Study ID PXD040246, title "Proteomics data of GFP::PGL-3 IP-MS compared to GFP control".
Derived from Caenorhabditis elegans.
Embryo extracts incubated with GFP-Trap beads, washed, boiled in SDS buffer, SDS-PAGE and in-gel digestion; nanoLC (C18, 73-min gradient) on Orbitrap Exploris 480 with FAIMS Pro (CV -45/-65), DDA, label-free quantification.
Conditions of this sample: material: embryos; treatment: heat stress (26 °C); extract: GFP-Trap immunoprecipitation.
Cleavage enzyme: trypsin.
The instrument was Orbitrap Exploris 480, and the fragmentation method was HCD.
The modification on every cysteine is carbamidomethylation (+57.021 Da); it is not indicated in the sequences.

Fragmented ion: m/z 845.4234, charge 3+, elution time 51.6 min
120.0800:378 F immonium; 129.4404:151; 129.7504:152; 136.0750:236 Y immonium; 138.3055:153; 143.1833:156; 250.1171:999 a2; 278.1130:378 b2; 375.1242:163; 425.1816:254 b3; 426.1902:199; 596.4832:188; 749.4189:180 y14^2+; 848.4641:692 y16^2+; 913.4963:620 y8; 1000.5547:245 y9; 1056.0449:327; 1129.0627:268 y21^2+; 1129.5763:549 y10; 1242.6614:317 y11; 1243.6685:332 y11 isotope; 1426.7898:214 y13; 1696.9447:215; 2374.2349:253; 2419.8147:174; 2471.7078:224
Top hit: NYFNDNAPTAALLESPIAEEARK (high)
PTMs: none; Elemental formula: C111H172N30O38; Calculated mass: 2533.2449 Da; Precursor mass error: +1.4 ppm; Matched intensity: 71%; Bonds covered: 9 of 22; Protein's organism: Caenorhabditis elegans; Neutral mass: 2533.248 Da; Order taken from the database: N1-Y2, N4-A7, P8-T9, A11-L12, P16-K23